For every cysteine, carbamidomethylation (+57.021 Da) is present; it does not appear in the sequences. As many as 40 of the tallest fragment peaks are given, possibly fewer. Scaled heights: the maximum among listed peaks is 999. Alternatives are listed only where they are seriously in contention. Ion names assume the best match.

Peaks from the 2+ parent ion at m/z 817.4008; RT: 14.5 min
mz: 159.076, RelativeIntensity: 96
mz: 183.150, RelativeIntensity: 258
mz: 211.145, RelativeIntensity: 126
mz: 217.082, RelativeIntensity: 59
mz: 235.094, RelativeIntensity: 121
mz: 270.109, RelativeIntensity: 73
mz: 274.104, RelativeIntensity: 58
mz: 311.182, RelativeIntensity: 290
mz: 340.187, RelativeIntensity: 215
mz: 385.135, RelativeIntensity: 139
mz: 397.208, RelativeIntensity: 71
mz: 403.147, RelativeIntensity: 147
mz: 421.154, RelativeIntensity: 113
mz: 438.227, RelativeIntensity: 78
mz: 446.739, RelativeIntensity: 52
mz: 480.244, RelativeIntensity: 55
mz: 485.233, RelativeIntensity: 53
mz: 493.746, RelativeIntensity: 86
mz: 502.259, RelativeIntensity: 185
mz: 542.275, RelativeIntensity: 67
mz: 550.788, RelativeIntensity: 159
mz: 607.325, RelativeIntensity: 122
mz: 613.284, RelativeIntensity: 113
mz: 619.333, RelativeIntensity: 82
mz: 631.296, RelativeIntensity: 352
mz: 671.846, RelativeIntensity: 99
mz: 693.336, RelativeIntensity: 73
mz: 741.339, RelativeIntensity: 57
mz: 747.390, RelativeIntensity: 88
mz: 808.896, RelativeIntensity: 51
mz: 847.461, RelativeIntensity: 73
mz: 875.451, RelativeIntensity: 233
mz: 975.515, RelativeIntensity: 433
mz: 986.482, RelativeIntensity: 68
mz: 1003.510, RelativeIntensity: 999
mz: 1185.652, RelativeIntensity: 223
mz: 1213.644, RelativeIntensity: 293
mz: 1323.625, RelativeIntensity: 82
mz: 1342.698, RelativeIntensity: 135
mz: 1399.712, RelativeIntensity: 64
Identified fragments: [(235.094, "y2+"), (421.154, "y4+"), (631.296, "y6+"), (1323.625, "y12+"), (311.182, "b3+"), (619.333, "b6+"), (747.390, "b7+"), (875.451, "b8+"), (438.227, "b8++"), (1003.510, "b9+"), (502.259, "b9++"), (550.788, "b10++"), (1213.644, "b11+"), (607.325, "b11++"), (1342.698, "b12+"), (671.846, "b12++"), (1399.712, "b13+"), (217.082, "y2-H2O+"), (274.104, "y3-H2O+"), (403.147, "y4-H2O+"), (613.284, "y6-H2O+"), (741.339, "y7-H2O+"), (986.482, "b9-NH3+"), (493.746, "b9-NH3++"), (542.275, "b10-NH3++"), (847.461, "a8+"), (975.515, "a9+"), (1185.652, "a11+"), (808.896, "prec-NH3++"), (159.076, "internal GT"), (183.150, "internal PI-CO"), (211.145, "internal PI"), (340.187, "internal PIE"), (397.208, "internal PIEG"), (693.336, "internal PPNQQQ")]
Suggested sequence: GPRPPNQQQPIEGTD
Confidence in the match: very high, 99%
Other contenders: none
PTMs: none
Molecular formula: C68H108N22O25
Theoretical neutral mass: 1632.7856 Da
Error: +0.9 ppm
Bonds covered: 9 of 14
Protein: Y-box-binding protein 2 (YBX2, Q9Y2T7)
Residues: 237-251
Observed mass: 1632.787 Da
Cleavage: one end was not made by the enzyme

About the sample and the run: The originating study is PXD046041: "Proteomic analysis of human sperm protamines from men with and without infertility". Taxonomy: Homo sapiens. The study assesses protamine isoforms and post-translational modifications in human sperm to find how they differ in infertile men with reduced sperm motility or low sperm count. Sperm from fertile normozoospermic men, infertile asthenozoospermic men and infertile oligoasthenoteratozoospermic men were analysed by top-down and bottom-up LC-MS. These bottom-up runs digest gel-isolated protamine bands with trypsin, chymotrypsin or elastase. Experimental condition: material: sperm; extract: acid-extracted protamines, gel bands of protamine 1 and 2. The peptides come from proteins digested with trypsin. The instrument in this experiment was Orbitrap Fusion Lumos.